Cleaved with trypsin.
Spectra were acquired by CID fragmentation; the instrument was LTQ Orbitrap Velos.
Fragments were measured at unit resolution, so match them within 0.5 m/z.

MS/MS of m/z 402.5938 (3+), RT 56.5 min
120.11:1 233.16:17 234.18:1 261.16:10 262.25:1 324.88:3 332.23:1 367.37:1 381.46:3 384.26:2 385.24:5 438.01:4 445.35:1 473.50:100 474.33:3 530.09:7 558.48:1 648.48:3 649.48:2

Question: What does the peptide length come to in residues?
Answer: Its length is 10 residues.

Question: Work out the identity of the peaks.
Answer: y5 (648.48), y5(2+) (324.88), y6(2+) +L (381.46), y7(2+) +L (438.01), y8(2+) +A (473.50), y9(2+) +I (530.09), b2 +FI (261.16), b3 +A (332.23), b4 +L (445.35), b5 +L (558.48), a2 (233.16), y5 M+1 (649.48)

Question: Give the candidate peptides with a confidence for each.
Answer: {"FIALLPYLKK": 0.99}

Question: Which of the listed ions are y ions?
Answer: y5, y6, y7, y8 and y9.

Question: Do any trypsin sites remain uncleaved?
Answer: No cut occurred after K9, so the count is 1.

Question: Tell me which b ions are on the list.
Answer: b2, b3, b4 and b5.